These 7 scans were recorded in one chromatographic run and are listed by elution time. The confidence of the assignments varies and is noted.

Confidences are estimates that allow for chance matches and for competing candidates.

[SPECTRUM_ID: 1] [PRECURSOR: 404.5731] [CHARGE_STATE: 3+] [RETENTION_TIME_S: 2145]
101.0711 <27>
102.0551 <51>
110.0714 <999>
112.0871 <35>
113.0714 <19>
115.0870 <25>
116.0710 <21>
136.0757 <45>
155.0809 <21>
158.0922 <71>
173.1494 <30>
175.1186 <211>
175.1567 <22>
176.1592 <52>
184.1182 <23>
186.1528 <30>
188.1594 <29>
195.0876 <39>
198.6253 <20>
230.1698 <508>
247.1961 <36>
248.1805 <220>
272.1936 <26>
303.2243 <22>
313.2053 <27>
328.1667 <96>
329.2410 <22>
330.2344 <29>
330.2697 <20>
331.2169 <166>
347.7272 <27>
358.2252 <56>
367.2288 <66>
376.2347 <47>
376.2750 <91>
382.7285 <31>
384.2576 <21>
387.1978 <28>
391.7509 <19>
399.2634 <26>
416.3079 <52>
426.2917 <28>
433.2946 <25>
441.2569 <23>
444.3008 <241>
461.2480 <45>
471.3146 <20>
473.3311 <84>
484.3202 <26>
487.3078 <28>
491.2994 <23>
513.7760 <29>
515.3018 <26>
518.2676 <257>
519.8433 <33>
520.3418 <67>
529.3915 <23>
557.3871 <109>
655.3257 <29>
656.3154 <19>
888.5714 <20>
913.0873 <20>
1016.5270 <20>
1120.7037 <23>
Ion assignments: 175.1186 (y1 +R) | 461.2480 (y4 +ATN) | 518.2676 (y5 +G) | 655.3257 (y6 +H) | 328.1667 (y6 2+) | 331.2169 (b1 +(tmt)-T) | 444.3008 (b2 +L) | 557.3871 (b3 +I) | 347.7272 (b4 2+ +H) | 376.2347 (b5 2+ +G) | 158.0922 (y1-NH3) | 426.2917 (b2-H2O) | 367.2288 (b5-H2O 2+) | 303.2243 (a1) | 416.3079 (a2) | 529.3915 (a3) | 195.0876 (int HG) | 110.0714 (immonium H) | 112.0871 (immonium R-NH3) | 230.1698 (cleaved tag)
Sequences that fit: {"(tmt)-TLIHGATNR": "likely"}

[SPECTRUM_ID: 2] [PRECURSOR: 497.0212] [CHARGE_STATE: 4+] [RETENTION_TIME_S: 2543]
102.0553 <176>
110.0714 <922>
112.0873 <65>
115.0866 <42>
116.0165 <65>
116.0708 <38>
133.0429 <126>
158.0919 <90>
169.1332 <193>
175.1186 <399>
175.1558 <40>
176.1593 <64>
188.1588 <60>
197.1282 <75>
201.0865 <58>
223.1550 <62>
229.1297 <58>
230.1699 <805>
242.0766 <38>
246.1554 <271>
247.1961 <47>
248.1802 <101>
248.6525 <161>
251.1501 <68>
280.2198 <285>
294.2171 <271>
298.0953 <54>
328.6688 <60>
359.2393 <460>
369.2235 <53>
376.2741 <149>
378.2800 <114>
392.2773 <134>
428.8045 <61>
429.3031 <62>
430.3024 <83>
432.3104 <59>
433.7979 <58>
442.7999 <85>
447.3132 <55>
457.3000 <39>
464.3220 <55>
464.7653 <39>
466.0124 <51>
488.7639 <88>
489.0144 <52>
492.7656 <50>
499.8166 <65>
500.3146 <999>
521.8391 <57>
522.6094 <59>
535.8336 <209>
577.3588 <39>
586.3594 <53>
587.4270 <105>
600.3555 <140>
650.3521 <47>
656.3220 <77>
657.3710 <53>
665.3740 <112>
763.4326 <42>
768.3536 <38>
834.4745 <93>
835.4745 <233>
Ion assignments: none made
Sequences that fit: none found

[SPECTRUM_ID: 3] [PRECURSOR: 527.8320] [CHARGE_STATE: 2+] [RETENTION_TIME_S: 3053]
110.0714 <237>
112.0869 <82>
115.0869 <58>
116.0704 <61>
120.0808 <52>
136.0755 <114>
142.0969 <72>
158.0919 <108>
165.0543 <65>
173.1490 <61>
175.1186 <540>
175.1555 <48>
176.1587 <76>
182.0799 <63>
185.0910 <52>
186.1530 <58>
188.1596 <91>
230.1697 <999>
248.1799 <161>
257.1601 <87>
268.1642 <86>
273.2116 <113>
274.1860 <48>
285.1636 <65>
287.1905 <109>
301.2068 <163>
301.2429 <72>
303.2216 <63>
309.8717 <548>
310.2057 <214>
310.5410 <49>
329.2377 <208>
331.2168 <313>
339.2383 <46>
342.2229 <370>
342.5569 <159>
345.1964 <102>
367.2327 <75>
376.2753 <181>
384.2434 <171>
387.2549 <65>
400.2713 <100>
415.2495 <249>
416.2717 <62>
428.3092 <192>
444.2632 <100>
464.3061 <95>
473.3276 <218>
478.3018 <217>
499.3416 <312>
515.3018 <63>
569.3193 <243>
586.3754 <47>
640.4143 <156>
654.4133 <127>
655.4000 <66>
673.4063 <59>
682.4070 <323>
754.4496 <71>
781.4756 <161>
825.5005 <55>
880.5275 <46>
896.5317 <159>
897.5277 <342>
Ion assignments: 175.1186 (y1 +R) | 274.1860 (y2 +V) | 640.4143 (y6) | 754.4496 (y7 +N) | 301.2068 (b1 +(tmt)-A) | 415.2495 (b2 +N) | 569.3193 (b4 +PG) | 682.4070 (b5 +L) | 781.4756 (b6 +V) | 158.0919 (y1-NH3) | 257.1601 (y2-NH3) | 273.2116 (a1) | 387.2549 (a2) | 654.4133 (a5) | 268.1642 (int PGL) | 367.2327 (int PGLV) | 112.0869 (immonium R-NH3) | 230.1697 (cleaved tag)
Sequences that fit: {"(tmt)-ANPGLVVR": "near certain"}

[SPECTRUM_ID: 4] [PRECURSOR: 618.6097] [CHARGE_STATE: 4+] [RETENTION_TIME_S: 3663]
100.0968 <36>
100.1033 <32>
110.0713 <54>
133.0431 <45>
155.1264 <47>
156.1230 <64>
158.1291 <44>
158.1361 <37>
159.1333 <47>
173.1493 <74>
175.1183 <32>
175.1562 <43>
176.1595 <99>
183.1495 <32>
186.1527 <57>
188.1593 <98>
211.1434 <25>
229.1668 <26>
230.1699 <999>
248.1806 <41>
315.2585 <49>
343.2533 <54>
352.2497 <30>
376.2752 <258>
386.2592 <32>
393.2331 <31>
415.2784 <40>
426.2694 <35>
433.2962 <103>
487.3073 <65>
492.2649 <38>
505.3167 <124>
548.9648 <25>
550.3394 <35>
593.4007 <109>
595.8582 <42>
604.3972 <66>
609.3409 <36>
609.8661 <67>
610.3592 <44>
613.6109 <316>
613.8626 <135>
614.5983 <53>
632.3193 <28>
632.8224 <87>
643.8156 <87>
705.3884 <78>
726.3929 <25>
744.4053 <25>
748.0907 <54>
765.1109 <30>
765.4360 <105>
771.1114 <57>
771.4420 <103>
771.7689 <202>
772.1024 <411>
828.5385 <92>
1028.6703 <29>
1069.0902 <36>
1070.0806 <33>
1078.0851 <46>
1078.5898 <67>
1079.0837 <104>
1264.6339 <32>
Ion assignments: 376.2752 (y1 +K(tmt)) | 505.3167 (y2 +E) | 828.5385 (y5 +PLL) | 593.4007 (y6 2+ +K(tmt)) | 343.2533 (b1 +(tmt)-L) | 415.2784 (b3 2+ +K(tmt)E) | 643.8156 (b6 2+ +C(cam)C(cam)D(na)) | 487.3073 (y2-H2O) | 315.2585 (a1) | 133.0431 (immonium C(cam)) | 230.1699 (cleaved tag)
Sequences that fit: {"(tmt)-LK(tmt)EC(cam)C(cam)DK(tmt)PLLEK(tmt) and a sodium ion in place of a proton (+21.982 Da), position not fixed by the fragments": "very likely"}

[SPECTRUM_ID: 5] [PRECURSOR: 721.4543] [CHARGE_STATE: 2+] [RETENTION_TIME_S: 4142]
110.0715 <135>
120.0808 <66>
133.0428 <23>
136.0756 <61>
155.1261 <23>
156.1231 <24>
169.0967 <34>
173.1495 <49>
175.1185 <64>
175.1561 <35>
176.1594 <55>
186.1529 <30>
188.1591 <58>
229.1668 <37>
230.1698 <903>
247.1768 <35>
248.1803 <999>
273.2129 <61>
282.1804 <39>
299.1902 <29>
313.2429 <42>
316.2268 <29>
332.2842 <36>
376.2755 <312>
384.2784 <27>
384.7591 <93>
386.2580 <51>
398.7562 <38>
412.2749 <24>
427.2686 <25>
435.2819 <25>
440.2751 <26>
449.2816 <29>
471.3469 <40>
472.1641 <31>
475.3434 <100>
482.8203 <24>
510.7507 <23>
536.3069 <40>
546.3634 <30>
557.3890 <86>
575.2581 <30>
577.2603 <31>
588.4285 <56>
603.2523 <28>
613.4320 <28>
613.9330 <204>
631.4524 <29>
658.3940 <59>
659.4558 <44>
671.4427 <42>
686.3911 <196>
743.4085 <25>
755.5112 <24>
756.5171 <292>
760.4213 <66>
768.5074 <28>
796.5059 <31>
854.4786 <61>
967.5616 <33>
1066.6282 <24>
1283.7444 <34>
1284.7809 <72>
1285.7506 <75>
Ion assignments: 376.2755 (y1 +K(tmt)) | 475.3434 (y2 +V) | 588.4285 (y3 +I) | 659.4558 (y4 +A) | 756.5171 (y5 +P) | 686.3911 (b3 +(tmt)-DLK(succ)) | 854.4786 (b5 +PA) | 967.5616 (b6 +I) | 1066.6282 (b7 +V) | 440.2751 (b2-H2O) | 658.3940 (a3) | 282.1804 (int PAI) | 230.1698 (cleaved tag)
Sequences that fit: {"(tmt)-DLK(succ)PAIVK(tmt)": "very likely"}

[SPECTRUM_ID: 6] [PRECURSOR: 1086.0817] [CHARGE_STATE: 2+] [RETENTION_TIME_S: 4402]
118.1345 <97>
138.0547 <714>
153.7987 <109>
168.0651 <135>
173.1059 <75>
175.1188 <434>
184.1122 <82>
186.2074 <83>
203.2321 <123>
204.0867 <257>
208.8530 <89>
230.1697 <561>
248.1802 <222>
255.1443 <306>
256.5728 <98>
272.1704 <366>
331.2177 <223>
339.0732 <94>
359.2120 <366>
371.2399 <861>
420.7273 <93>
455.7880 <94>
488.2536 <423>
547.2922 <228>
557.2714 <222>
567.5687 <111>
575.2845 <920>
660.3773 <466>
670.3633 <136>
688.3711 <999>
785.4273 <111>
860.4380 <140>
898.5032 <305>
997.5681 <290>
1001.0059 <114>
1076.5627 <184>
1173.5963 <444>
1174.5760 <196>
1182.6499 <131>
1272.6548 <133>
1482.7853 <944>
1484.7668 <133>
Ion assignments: 175.1188 (y1 +R) | 272.1704 (y2 +P) | 371.2399 (y3 +V) | 860.4380 (y8) | 1173.5963 (y11 +GQQ) | 1272.6548 (y12 +V) | 1482.7853 (y14 +PL) | 359.2120 (b1 +(tmt)-E) | 488.2536 (b2 +E) | 575.2845 (b3 +S) | 688.3711 (b4 +L) | 785.4273 (b5 +P) | 898.5032 (b6 +L) | 997.5681 (b7 +V) | 1182.6499 (b9 +GQ) | 255.1443 (y2-NH3) | 557.2714 (b3-H2O) | 670.3633 (b4-H2O) | 331.2177 (a1) | 547.2922 (a3) | 660.3773 (a4) | 1076.5627 (parent-H2O 2+) | 230.1697 (cleaved tag)
Sequences that fit: {"(tmt)-EESLPLVGQQSTVSDVPR as its M+1 isotope": "near certain"}

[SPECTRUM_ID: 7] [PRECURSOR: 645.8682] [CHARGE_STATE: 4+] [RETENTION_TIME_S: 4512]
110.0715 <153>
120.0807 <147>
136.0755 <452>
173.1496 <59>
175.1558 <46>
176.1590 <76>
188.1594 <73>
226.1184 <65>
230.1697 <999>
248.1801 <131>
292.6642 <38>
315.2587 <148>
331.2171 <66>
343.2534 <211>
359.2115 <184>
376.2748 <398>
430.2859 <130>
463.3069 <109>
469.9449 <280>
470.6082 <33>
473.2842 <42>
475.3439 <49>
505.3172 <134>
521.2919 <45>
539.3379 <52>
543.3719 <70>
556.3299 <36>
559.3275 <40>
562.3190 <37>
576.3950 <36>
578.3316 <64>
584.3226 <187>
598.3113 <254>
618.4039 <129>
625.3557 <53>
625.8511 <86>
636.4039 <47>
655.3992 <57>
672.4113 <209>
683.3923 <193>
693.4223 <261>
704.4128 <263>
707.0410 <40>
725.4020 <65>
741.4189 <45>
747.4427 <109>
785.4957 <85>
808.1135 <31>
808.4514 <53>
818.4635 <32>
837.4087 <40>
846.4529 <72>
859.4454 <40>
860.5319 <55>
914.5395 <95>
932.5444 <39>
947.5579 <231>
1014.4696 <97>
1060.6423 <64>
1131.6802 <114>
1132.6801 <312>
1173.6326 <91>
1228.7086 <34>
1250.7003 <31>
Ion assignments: 376.2748 (y1 +K(tmt)) | 463.3069 (y2 +S) | 576.3950 (y3 +L) | 704.4128 (y8 2+) | 469.9449 (y8 3+) | 818.4635 (y10 2+ +LD) | 741.4189 (y15 3+) | 359.2115 (b1 +(tmt)-E) | 584.3226 (b3 +PQ) | 683.3923 (b4 +V) | 846.4529 (b5 +Y) | 1173.6326 (b8 +VLD) | 331.2171 (a1) | 556.3299 (a3) | 655.3992 (a4) | 136.0755 (immonium Y) | 230.1697 (cleaved tag)
Sequences that fit: {"(tmt)-EPQVYVLDPPK(tmt)EELSK(tmt) with a sodium ion in place of a proton (+21.982 Da) (unlocalised)": "very likely"}

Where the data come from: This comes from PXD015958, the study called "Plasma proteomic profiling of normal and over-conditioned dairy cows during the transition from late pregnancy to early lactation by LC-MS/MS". Organism of origin: Bos taurus. Sample details: strain: Holstein; material: blood plasma. Digest: trypsin. Instrument for these spectra: Q Exactive Plus.